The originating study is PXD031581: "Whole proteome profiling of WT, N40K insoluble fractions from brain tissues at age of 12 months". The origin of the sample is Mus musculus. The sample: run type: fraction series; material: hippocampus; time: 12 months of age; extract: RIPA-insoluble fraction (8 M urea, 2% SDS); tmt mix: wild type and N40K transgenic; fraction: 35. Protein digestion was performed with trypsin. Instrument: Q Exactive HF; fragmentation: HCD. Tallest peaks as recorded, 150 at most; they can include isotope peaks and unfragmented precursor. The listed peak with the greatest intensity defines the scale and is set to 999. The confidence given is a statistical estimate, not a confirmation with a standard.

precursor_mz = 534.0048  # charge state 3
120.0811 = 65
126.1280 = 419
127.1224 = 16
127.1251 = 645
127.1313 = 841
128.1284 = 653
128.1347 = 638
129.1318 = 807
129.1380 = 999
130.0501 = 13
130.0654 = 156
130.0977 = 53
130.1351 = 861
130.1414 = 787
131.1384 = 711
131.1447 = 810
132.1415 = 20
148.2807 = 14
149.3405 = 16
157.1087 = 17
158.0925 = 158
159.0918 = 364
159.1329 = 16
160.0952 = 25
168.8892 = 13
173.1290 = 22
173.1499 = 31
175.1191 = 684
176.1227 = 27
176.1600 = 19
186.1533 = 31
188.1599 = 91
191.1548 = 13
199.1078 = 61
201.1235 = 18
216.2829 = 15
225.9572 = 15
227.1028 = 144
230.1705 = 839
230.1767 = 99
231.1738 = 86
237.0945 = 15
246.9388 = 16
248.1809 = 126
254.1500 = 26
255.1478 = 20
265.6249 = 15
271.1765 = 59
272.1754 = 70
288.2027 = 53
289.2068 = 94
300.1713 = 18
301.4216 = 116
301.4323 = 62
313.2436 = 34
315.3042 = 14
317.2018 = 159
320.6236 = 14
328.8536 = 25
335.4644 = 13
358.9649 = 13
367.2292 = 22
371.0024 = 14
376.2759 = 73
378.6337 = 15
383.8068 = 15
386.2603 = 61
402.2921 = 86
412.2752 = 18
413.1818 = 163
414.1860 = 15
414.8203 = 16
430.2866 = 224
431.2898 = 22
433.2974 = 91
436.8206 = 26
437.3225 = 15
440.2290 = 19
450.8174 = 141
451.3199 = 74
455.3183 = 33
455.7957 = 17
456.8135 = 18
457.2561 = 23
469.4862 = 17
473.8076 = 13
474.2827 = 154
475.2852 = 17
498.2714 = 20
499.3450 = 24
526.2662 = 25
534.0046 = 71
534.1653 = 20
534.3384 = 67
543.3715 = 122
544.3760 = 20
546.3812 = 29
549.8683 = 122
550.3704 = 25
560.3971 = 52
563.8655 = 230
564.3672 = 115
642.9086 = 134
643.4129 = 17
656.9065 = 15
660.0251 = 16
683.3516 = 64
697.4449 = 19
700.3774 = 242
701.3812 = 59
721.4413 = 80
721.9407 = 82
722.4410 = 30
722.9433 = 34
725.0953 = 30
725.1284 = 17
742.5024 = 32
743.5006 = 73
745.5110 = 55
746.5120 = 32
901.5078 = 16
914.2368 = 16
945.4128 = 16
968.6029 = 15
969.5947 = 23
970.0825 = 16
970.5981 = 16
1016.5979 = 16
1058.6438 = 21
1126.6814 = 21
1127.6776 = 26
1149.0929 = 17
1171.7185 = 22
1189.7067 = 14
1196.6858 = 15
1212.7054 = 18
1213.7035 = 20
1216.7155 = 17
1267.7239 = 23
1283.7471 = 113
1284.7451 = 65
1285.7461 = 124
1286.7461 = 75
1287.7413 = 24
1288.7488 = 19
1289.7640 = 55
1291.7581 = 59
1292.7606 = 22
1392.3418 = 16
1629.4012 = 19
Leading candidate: (+229.16)-SIIK(+229.16)PEWIR (0.99)
Mods: a TMT 6/10/11-plex tag on the N-terminus and a TMT 6/10/11-plex tag on K4
Molecular formula: C70[13C]8H128N16[15N]2O17
Calculated monoisotopic mass: 1598.9914 Da
Precursor error: +0.7 ppm
Share of listed intensity explained: 79%
Bonds covered: 8 of 8
Protein: Ubiquitin-protein ligase E3B (Ube3b, Q9ES34)
Measured neutral mass: 1598.993 Da
Peak identities:
- y1, 175.1191
- y2, 288.2027
- y3, 474.2827
- y5, 700.3774
- b1, 317.2018
- b2, 430.2866
- b3, 543.3715
- b4++, 450.8174
- b5++, 499.3450
- b6++, 563.8655
- b7++, 656.9065
- y1-H2O, 157.1087
- y1-NH3, 158.0925
- y2-NH3, 271.1765
- y3-NH3, 457.2561
- y5-NH3, 683.3516
- b2-H2O, 412.2752
- a1, 289.2068
- a2, 402.2921
- p+++, 534.0046
- int(PE-CO), 199.1078
- int(PE), 227.1028
- int(WI-CO), 272.1754
- int(WI), 300.1713
- int(PEW), 413.1818
- int(K(+229.16)P), 455.3183
- int(PEWI), 526.2662
- int(IK(+229.16)PE), 697.4449
- imm(W), 159.0918
- cleaved tag, 230.1705
- reporter, 126.1280
- reporter, 127.1224
- reporter, 127.1251
- reporter, 127.1313
- reporter, 128.1284
- reporter, 128.1347
- reporter, 129.1318
- reporter, 129.1380
- reporter, 130.1351
- reporter, 130.1414
- reporter, 131.1384
- reporter, 131.1447
- reporter isotope, 132.1415
- imm(W) isotope, 160.0952
- y1 isotope, 176.1227
- cleaved tag isotope, 231.1738
- int(PEW) isotope, 414.1860
- b2 isotope, 431.2898
- b4++ isotope, 451.3199
- y3 isotope, 475.2852
- p+++ isotope, 534.3384
- b3 isotope, 544.3760
- b6++ isotope, 564.3672
- y5 isotope, 701.3812